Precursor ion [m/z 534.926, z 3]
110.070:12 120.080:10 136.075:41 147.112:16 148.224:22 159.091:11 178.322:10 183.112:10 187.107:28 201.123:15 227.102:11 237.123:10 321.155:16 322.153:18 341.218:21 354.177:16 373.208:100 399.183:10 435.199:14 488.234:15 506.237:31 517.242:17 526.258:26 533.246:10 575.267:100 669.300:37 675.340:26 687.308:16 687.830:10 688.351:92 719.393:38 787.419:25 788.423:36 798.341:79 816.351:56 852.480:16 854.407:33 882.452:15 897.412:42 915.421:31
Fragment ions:
y1 147.112
y3 373.208
y3(2+) 187.107
y4 488.234
y5 575.267
y6 688.351
y7 787.419
y12(2+) 687.830
b6 687.308
b7 816.351
b8 915.421
b4-H2O 435.199
b5-H2O 506.237
b6-H2O 669.300
b7-H2O 798.341
b8-H2O 897.412
a2 201.123
int(PE) 227.102
imm H 110.070
imm Y 136.075
Suggested sequence: EVSHAYEVLSDPEK
Match confidence: almost certain
Formula: C70H107N17O26 | Matched intensity: 67% | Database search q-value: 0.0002 | Measured neutral mass: 1601.756 Da | Order taken from the database: E1-V2, S3-Y6, P12-E13

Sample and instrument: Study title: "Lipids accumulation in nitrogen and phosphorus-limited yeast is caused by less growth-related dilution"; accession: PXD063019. The study covers Yarrowia lipolytica and Rhodotorula toruloides. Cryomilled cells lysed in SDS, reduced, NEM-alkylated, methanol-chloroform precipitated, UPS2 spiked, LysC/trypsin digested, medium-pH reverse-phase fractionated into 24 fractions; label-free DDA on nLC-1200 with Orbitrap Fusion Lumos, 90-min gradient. The protein sample was treated with trypsin for digestion. Dissociation method: HCD.